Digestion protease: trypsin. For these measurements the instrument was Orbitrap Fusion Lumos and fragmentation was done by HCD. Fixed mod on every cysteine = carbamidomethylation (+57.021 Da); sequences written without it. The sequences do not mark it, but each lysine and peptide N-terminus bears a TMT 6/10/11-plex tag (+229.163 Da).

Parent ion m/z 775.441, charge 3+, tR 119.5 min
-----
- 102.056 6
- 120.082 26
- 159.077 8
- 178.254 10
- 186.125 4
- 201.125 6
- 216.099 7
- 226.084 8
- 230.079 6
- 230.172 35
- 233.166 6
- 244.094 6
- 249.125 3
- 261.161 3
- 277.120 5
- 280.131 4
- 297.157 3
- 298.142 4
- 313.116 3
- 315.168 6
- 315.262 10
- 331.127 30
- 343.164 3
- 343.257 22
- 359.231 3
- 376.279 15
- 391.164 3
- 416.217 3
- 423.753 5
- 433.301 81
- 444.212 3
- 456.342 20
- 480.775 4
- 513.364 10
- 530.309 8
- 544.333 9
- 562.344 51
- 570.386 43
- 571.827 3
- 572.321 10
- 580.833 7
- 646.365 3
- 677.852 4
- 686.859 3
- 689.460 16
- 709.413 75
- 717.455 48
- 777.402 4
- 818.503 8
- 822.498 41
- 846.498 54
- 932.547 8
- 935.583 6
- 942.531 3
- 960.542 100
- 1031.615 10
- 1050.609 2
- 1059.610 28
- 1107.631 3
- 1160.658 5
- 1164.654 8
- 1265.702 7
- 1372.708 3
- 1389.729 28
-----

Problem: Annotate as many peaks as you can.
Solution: y1 (376.279), y2 (433.301), y3 (562.344), y4 (709.413), y5 (822.498), y6 (935.583), y7 (1050.609), y8 (1107.631), y9 (1164.654), y10 (1265.702), b1 (343.257), b2 (456.342), b3 (513.364), b4 (570.386), b5 (717.455), b6 (846.498), b7 (960.542), b8 (1059.610), b9 (1160.658), b12 (1389.729), y3-H2O (544.333), b7-H2O (942.531), b12-NH3 (1372.708), a1 (315.262), a5 (689.460), a6 (818.503), a7 (932.547), a8 (1031.615), internal-TG (159.077), internal-VT (201.125), internal-TGG (216.099), internal-EN-H2O (226.084), internal-GGD (230.079), internal-LF-CO (233.166), internal-EN (244.094), internal-FE-CO (249.125), internal-LF (261.161), internal-FE (277.120), internal-NVT-H2O (297.157), internal-NVT (315.168), internal-TGGD (331.127), internal-ENV (343.164), internal-FEN (391.164), internal-ENVT (444.212), immonium E (102.056), immonium F (120.082), tag ion (230.172)

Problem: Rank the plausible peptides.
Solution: IIGGFENVTGGDILFEGK
Assignment confidence: 0.99
Close rivals: n/a

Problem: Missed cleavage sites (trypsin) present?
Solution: No missed sites.

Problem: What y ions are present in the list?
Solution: y1, y2, y3, y4, y5, y6, y7, y8, y9 and y10.

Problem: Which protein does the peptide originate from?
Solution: Spermidine/putrescine import ATP-binding protein PotA (potA, Q24XJ2), residues 50 to 67.